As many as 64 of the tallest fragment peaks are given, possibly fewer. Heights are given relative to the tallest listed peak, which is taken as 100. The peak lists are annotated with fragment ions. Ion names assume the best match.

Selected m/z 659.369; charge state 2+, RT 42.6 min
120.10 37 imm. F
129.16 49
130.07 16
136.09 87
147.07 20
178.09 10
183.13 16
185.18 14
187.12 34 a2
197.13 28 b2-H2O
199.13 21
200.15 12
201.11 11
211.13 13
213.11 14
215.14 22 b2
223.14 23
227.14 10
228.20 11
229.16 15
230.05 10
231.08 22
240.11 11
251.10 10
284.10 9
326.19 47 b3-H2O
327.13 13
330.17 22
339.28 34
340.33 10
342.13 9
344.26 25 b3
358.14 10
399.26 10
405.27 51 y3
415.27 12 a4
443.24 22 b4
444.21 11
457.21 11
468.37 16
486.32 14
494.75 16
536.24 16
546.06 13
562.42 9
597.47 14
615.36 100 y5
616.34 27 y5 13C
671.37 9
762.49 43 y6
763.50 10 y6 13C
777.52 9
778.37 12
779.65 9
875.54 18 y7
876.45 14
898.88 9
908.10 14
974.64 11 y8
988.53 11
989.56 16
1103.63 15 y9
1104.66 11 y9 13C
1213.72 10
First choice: ITEVLFPIKEE
Probability correct: 99%
Formula: C62H100N12O19
Monoisotopic mass: 1316.7228 Da
Intensity explained: 41%
Cleavages seen: 6 of 10
Protein match: Transcription activator effector binding (Ccel_3263, B8I0Z6)
Protein positions: 141-151
Organism: Ruminiclostridium cellulolyticum
Order not fixed by the main ion series: I1-T2, P7-I8, K9-E11

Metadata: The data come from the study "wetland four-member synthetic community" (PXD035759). The sample: organism: Ruminiclostridium cellulolyticum + Desulfovibrio vulgaris + Methanospirillum hungatei + Methanosaeta concilii; strain: H10 + Hildenborough + JF-1 + GP6; material: cells (quad-culture cell pellet); medium: modified VM medium with 10 g/L cellulose. The proteins underwent trypsin digestion. How were the spectra acquired? On LTQ Orbitrap Elite, using HCD. Fragment tolerance: 0.5 m/z.